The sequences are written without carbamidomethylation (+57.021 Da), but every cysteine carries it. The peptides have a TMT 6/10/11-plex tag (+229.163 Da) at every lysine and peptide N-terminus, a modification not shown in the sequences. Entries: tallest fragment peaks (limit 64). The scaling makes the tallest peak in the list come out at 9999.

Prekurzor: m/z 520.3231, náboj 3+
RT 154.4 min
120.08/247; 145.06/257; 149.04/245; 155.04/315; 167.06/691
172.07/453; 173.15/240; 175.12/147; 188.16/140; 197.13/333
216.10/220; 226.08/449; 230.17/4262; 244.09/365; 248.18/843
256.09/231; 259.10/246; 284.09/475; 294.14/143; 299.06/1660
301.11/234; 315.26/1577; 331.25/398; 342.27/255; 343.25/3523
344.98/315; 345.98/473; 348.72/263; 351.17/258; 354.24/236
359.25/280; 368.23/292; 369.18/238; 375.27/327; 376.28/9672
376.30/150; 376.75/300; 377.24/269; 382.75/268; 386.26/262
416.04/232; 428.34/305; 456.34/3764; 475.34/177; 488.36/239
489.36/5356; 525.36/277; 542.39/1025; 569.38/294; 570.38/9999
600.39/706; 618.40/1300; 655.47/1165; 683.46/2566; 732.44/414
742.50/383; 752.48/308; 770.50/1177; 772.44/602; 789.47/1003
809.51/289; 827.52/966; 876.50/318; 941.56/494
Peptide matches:
#1 ILNLSGNELK (0.99)
Mass error: -1.4 ppm | Matched intensity: 83% | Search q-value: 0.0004 | From protein: Nuclear RNA export factor 1 (NXF1, Q9UBU9) | Location: 295-304 | Species: Homo sapiens
Fragment ions:
120.08/247 [none]; 145.06/257 [internal SG]; 149.04/245 [none]; 155.04/315 [none]; 167.06/691 [none]
172.07/453 [internal GN]; 173.15/240 [none]; 175.12/147 [none]; 188.16/140 [none]; 197.13/333 [none]
216.10/220 [internal NE-CO]; 226.08/449 [internal NE-H2O]; 230.17/4262 [tag ion]; 244.09/365 [internal NE]; 248.18/843 [none]
256.09/231 [none]; 259.10/246 [internal SGN]; 284.09/475 [none]; 294.14/143 [none]; 299.06/1660 [none]
301.11/234 [internal GNE]; 315.26/1577 [a1]; 331.25/398 [none]; 342.27/255 [none]; 343.25/3523 [b1]
344.98/315 [none]; 345.98/473 [none]; 348.72/263 [none]; 351.17/258 [none]; 354.24/236 [none]
359.25/280 [y1-NH3]; 368.23/292 [none]; 369.18/238 [none]; 375.27/327 [none]; 376.28/9672 [y1]
376.30/150 [none]; 376.75/300 [none]; 377.24/269 [none]; 382.75/268 [none]; 386.26/262 [none]
416.04/232 [none]; 428.34/305 [a2]; 456.34/3764 [b2]; 475.34/177 [none]; 488.36/239 [none]
489.36/5356 [y2]; 525.36/277 [none]; 542.39/1025 [a3]; 569.38/294 [none]; 570.38/9999 [b3]
600.39/706 [y3-H2O]; 618.40/1300 [y3]; 655.47/1165 [a4]; 683.46/2566 [b4]; 732.44/414 [y4]
742.50/383 [a5]; 752.48/308 [b5-H2O]; 770.50/1177 [b5]; 772.44/602 [y5-NH3]; 789.47/1003 [y5]
809.51/289 [b6-H2O]; 827.52/966 [b6]; 876.50/318 [y6]; 941.56/494 [b7]

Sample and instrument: The sample derives from Homo sapiens. Recorded for this sample: material: lung tissue; clinical group: never-smoker lung adenocarcinoma without EGFR or ALK alteration; extract: tryptic peptides, high-pH reversed-phase fraction, global proteome; fraction: 20. Peptides were produced with trypsin as the protease. Instrument: Q Exactive, HCD.